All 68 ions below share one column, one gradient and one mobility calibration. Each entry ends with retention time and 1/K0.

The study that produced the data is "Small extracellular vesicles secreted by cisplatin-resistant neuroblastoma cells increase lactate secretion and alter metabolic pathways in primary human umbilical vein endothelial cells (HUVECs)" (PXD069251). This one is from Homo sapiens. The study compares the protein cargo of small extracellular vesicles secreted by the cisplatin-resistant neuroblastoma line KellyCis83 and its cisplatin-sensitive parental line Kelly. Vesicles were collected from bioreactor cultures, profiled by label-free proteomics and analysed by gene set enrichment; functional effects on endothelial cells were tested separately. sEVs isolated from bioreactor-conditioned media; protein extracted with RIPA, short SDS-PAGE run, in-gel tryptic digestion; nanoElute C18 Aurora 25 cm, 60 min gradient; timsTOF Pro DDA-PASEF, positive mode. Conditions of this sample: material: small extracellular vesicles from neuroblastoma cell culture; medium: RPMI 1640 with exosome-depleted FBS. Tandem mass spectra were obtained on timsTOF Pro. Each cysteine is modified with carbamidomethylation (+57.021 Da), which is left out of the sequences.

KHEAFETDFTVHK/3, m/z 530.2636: 15.4 min, 1/K0 0.786
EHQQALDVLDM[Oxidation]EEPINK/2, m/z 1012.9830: 29.3 min, 1/K0 1.152
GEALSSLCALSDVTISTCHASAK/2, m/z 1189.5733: 38.2 min, 1/K0 1.333
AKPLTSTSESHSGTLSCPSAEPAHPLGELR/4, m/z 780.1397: 21.6 min, 1/K0 0.996
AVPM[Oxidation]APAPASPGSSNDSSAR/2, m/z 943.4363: 16.4 min, 1/K0 1.069
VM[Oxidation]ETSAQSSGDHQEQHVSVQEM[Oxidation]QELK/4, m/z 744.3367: 13.8 min, 1/K0 0.917
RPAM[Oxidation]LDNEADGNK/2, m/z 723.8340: 9.4 min, 1/K0 0.963
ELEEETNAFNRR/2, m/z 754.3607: 17.2 min, 1/K0 1.016
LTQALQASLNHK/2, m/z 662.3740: 16.9 min, 1/K0 0.966
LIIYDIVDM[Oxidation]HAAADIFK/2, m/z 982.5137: 49.3 min, 1/K0 1.200
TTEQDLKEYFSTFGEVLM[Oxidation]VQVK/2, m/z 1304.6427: 54.3 min, 1/K0 1.328
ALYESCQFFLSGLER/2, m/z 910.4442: 46.2 min, 1/K0 1.098
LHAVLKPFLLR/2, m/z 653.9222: 30.2 min, 1/K0 0.994
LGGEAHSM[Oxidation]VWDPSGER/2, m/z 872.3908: 19.3 min, 1/K0 1.042
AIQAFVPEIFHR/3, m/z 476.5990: 40.2 min, 1/K0 0.785
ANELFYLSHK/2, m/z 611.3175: 24.8 min, 1/K0 0.919
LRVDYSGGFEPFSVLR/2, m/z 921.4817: 43.9 min, 1/K0 1.119
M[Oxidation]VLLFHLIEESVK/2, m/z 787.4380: 47.7 min, 1/K0 1.091
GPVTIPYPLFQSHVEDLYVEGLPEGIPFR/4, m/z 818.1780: 57.9 min, 1/K0 0.989
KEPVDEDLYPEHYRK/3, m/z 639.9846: 16.0 min, 1/K0 0.831
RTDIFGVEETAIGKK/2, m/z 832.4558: 26.7 min, 1/K0 1.088
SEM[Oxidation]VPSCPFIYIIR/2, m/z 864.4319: 46.5 min, 1/K0 1.069
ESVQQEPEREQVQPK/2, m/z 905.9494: 11.0 min, 1/K0 1.126
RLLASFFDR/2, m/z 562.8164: 32.3 min, 1/K0 0.902
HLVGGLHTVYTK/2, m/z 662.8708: 15.3 min, 1/K0 0.978
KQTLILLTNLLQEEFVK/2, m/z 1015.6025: 54.6 min, 1/K0 1.199
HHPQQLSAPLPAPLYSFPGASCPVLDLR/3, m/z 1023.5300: 47.4 min, 1/K0 1.022
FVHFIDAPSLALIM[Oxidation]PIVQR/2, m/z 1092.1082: 51.2 min, 1/K0 1.227
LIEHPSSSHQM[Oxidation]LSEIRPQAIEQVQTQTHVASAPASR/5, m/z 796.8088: 25.2 min, 1/K0 1.012
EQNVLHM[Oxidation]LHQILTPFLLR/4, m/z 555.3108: 52.3 min, 1/K0 0.901
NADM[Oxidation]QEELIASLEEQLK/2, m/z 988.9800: 48.4 min, 1/K0 1.139
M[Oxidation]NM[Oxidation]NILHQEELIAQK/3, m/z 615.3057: 25.0 min, 1/K0 0.883
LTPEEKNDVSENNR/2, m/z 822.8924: 10.0 min, 1/K0 1.016
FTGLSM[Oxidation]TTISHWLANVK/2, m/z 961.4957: 44.2 min, 1/K0 1.257
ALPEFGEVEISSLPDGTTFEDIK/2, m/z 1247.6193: 51.8 min, 1/K0 1.281
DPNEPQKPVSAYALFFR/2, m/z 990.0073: 41.7 min, 1/K0 1.169
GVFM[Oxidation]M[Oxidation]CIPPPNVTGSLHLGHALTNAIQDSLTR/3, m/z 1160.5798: 48.3 min, 1/K0 1.137
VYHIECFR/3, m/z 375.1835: 19.7 min, 1/K0 0.716
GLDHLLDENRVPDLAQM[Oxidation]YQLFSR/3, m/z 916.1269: 45.5 min, 1/K0 0.982
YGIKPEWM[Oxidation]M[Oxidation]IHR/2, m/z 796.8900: 21.7 min, 1/K0 1.021
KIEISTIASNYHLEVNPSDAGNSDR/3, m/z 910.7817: 33.5 min, 1/K0 0.970
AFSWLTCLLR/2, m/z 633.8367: 54.3 min, 1/K0 0.912
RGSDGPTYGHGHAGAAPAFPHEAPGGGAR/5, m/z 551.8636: 13.7 min, 1/K0 0.906
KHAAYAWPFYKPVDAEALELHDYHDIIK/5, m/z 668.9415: 39.7 min, 1/K0 0.908
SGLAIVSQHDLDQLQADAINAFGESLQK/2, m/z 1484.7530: 54.5 min, 1/K0 1.396
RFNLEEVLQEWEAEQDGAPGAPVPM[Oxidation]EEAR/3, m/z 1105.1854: 51.3 min, 1/K0 1.029
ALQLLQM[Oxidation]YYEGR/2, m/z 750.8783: 37.7 min, 1/K0 1.026
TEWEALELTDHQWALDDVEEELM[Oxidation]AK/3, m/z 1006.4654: 53.0 min, 1/K0 1.022
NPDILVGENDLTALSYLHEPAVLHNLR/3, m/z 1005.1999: 48.6 min, 1/K0 1.106
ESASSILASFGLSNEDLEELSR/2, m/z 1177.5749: 55.4 min, 1/K0 1.236
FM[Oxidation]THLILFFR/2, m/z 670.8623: 42.8 min, 1/K0 0.973
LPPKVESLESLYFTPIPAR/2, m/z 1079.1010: 44.5 min, 1/K0 1.209
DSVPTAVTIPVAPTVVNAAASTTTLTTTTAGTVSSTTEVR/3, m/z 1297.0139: 52.4 min, 1/K0 1.360
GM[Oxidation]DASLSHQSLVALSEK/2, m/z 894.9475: 25.0 min, 1/K0 1.112
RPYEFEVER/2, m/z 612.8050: 18.1 min, 1/K0 0.914
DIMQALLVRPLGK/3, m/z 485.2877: 44.4 min, 1/K0 0.805
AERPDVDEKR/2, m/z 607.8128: 8.0 min, 1/K0 0.899
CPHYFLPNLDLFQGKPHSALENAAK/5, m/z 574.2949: 38.9 min, 1/K0 0.909
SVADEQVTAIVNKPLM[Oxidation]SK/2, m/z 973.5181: 28.9 min, 1/K0 1.220
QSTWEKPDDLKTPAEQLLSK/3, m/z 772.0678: 32.0 min, 1/K0 0.906
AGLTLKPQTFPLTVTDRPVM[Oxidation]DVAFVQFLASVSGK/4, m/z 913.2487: 56.3 min, 1/K0 1.109
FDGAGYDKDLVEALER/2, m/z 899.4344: 38.9 min, 1/K0 1.090
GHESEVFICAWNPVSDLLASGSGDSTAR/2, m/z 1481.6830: 52.9 min, 1/K0 1.376
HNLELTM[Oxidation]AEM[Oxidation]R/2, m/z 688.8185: 14.3 min, 1/K0 0.960
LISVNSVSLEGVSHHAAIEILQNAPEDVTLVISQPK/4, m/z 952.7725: 53.8 min, 1/K0 1.159
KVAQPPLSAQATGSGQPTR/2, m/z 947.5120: 14.7 min, 1/K0 1.101
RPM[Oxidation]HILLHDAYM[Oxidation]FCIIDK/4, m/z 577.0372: 30.6 min, 1/K0 0.860
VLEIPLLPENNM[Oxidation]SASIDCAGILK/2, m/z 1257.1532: 51.8 min, 1/K0 1.274